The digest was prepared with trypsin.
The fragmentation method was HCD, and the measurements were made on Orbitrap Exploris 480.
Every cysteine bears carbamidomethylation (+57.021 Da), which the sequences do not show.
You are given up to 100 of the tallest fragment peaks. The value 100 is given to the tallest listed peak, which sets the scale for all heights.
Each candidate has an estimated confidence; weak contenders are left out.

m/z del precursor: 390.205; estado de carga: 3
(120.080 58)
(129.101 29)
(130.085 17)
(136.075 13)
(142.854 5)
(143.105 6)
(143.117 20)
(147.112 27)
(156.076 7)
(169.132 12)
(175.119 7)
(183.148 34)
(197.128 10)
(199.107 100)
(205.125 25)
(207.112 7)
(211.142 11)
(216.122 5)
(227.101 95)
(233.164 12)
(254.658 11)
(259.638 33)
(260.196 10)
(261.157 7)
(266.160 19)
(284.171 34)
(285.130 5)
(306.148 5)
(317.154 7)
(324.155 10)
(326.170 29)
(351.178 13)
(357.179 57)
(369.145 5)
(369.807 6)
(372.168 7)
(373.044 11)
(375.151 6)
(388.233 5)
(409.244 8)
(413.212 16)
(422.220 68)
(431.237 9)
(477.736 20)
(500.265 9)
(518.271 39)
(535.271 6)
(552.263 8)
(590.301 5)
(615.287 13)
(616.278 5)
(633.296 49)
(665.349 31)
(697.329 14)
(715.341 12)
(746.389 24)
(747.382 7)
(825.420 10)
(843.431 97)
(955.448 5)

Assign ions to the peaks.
[(147.112, "y1"), (284.171, "y2"), (431.237, "y3"), (216.122, "y3²⁺"), (518.271, "y4"), (259.638, "y4²⁺"), (633.296, "y5"), (317.154, "y5²⁺"), (746.389, "y6"), (843.431, "y7"), (422.220, "y7²⁺"), (535.271, "y9²⁺"), (357.179, "y9³⁺"), (197.128, "b2"), (326.170, "b3"), (129.101, "y1-H2O"), (130.085, "y1-NH3"), (266.160, "y2-H2O"), (500.265, "y4-H2O"), (615.287, "y5-H2O"), (616.278, "y5-NH3"), (825.420, "y7-H2O"), (413.212, "y7-H2O²⁺"), (955.448, "y8-NH3"), (477.736, "y8-H2O²⁺"), (169.132, "a2"), (183.148, "internal PI-CO"), (199.107, "internal PE-CO"), (211.142, "internal PI"), (227.101, "internal PE"), (324.155, "internal PEP"), (372.168, "internal SFH"), (552.263, "internal PEPID"), (697.329, "internal PIDSFH"), (120.080, "imm. F")]

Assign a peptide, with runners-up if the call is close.
VPEPIDSFHK
How sure: very high